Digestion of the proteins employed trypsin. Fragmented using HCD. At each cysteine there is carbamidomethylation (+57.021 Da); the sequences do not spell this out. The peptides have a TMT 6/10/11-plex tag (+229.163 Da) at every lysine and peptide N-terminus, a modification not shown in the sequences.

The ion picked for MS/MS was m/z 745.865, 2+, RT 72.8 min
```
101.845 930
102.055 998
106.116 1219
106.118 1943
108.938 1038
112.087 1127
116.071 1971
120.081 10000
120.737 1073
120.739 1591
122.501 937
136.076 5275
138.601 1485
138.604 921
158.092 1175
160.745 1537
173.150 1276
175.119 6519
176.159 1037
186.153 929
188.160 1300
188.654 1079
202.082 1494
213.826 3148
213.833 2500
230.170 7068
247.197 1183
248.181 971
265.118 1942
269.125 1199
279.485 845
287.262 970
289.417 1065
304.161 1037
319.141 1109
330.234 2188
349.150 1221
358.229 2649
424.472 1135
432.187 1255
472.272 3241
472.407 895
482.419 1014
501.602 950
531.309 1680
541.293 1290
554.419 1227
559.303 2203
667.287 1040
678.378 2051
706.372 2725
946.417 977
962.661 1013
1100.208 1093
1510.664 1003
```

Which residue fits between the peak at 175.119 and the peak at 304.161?
The spacing of 129.042 matches glutamate (E), whose residue mass is 129.043.

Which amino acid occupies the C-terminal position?
Arginine, symbol R.

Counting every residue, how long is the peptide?
Peptide length = 10 residues.

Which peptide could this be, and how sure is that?
QNSFFGNYER
Probability correct: 99%
Next best: none in contention

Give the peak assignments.
175.119 (y1), 304.161 (y2), 358.229 (b1), 472.272 (b2), 559.303 (b3), 706.372 (b4), 158.092 (y1-NH3), 541.293 (b3-H2O), 330.234 (a1), 531.309 (a3), 678.378 (a4), 319.141 (int. FGN), 349.150 (int. NSF), 102.055 (E immonium), 112.087 (R-NH3 immonium), 120.081 (F immonium), 136.076 (Y immonium), 230.170 (tag ion)